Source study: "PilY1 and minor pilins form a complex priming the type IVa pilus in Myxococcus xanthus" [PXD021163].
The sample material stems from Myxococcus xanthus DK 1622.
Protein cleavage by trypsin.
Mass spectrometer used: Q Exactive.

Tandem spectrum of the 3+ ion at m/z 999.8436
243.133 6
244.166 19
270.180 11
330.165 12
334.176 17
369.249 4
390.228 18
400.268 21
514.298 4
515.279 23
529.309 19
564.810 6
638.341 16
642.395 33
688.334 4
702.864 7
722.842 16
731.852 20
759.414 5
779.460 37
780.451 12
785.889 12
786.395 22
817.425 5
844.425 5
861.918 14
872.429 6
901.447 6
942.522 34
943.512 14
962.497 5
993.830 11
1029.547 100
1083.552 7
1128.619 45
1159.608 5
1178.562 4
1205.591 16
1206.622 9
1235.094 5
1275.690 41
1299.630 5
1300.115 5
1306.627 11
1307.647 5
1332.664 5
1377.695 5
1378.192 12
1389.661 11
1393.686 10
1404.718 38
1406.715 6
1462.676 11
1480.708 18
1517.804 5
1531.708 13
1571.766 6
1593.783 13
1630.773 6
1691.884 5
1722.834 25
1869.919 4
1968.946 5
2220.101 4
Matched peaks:
244.166: y2 +PK
400.268: y3 +R
529.309: y4 +E
642.395: y5 +L
779.460: y6 +H
390.228: y6^2
942.522: y7 +Y
1029.547: y8 +S
515.279: y8^2
1128.619: y9 +V
564.810: y9^2
1275.690: y10 +F
638.341: y10^2
1404.718: y11 +E
702.864: y11^2
1517.804: y12 +L
759.414: y12^2
1691.884: y14 +SS
1332.664: y22^2
334.176: b3 +SVF
962.497: b8
1205.591: b10 +NE
1306.627: b11 +T
1393.686: b12 +S
1480.708: b13 +S
1593.783: b14 +L
1722.834: b15 +E
861.918: b15^2
1869.919: b16 +F
1968.946: b17 +V
1178.562: b20^2 +SYH
1235.094: b21^2 +L
1299.630: b22^2 +E
1377.695: b23^2 +R
688.334: b12-H2O^2
1462.676: b13-H2O
731.852: b13-H2O^2
993.830: precursor-H2O^3
243.133: LE internal
330.165: SLE internal
1378.192: b23^2 isotope
ID: SVFPIRDFNETSSLEFVSYHLERPK
Reliability: firm
Mods: none | Chemical formula: C137H205N35O41 | Cleavages seen: 16 of 24 | From protein: DNA-directed RNA polymerase subunit beta (rpoB, Q1D7U3) | Organism: Myxococcus xanthus